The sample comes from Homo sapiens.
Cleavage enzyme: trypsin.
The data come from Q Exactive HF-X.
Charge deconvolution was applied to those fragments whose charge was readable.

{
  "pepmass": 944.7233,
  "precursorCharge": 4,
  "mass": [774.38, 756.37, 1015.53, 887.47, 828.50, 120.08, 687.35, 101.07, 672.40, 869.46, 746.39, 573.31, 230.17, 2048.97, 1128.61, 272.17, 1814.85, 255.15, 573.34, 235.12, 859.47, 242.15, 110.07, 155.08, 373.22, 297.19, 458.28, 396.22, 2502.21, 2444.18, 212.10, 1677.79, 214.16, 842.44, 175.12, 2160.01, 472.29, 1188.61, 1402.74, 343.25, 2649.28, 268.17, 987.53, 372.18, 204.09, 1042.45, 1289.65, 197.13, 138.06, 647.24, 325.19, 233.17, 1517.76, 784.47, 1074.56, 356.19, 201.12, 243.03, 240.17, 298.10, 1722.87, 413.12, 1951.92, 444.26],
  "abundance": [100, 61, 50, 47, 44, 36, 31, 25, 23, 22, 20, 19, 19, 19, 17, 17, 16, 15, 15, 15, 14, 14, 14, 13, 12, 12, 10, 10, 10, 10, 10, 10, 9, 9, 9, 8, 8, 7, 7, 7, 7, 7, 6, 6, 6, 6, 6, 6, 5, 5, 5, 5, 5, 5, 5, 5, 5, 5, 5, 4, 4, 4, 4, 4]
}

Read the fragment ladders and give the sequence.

The precursor, m/z 944.7233 with charge state 4+, has neutral mass 3774.864 Da.

For the y series, read from the C-terminus and start from water plus a proton (19.018):
y1 175.12: +156.10 = R
y2 272.17: +97.05 = P
y3 373.22: +101.05 = T
y4 472.29: +99.07 = V
y5 573.34: +101.05 = T
y6 672.40: +99.06 = V
y? 828.50: +156.10 = tentatively R, or G + V, order unknown
y? 1074.56: +246.06 = tentatively D + M, order unknown
y? 1188.61: +114.05 = N
y? 1289.65: +101.04 = T
y? 1402.74: +113.09 = L/I
y? 1517.76: +115.02 = D
y? 1677.79: +160.03 = C(+57.02)
y? 1814.85: +137.06 = H
y? 1951.92: +137.07 = H
y? 2048.97: +97.05 = P
y? 2444.18: +395.21 = a gap, not read here
From: last y ion; to: whole peptide (MH+); difference: 1331.69 = a gap, not read here

We read the b series from the N-terminus, starting from a proton (1.007):
b1 343.25: +342.24 = L/I with the terminal +229.16
b2 458.28: +115.03 = D
b3 573.31: +115.03 = D
b4 687.35: +114.04 = N
b5 774.38: +87.03 = S
b6 887.47: +113.09 = L/I
b7 1015.53: +128.06 = Q
b8 1128.61: +113.08 = L/I

Between the cleavages of b 1128.61 and y 2444.18, by the precursor mass: 204.09 = tentatively F + G, order unknown

These steps get as far as (+229.16)-LDDNSLQL[gap 204.09][gap 395.21]PHHC(+57.02)DLTN[gap 246.06][gap 156.10]VTVTPR, leaving the gaps open. Any L could be I.

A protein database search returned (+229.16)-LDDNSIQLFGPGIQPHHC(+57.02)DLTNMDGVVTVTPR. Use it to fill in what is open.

Gap 204.09 -> FG (204.090)
Gap 395.21 -> PGIQ (395.217)
Gap 246.06 -> MD (246.067)
Gap 156.10 -> GV (156.090)
Its calculated mass is 3774.866 Da, and the precursor gives 3774.864.

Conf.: 99%
Explained peaks: 101.07 is immonium Q, 110.07 is immonium H, 120.08 is immonium F, 155.08 is internal-GP, 175.12 is y1, 201.12 is internal-SI, 212.10 is internal-GPG, 214.16 is internal-IQ-CO, 230.17 is tag ion, 235.12 is internal-PH, 242.15 is internal-IQ, 255.15 is y2-NH3, 268.17 is internal-PGI, 272.17 is y2, 298.10 is internal-HC(+57.02), 325.19 is internal-GPGI, 343.25 is b1, 356.19 is y3-NH3, 372.18 is internal-PHH, 373.22 is y3, 396.22 is internal-PGIQ, 413.12 is internal-HC(+57.02)D, 458.28 is b2, 472.29 is y4, 573.31 is b3, 573.34 is y5, 647.24 is internal-PHHC(+57.02)D, 672.40 is y6, 687.35 is b4, 746.39 is a5, 756.37 is b5-H2O, 774.38 is b5, 828.50 is y8, 859.47 is a6, 869.46 is b6-H2O, 887.47 is b6, 987.53 is a7, 1015.53 is b7, 1074.56 is y10, 1128.61 is b8, 1188.61 is y11, 1289.65 is y12, 1402.74 is y13, 1517.76 is y14, 1677.79 is y15, 1814.85 is y16, 1951.92 is y17, 2048.97 is y18, 2160.01 is y19-NH3, 2444.18 is y22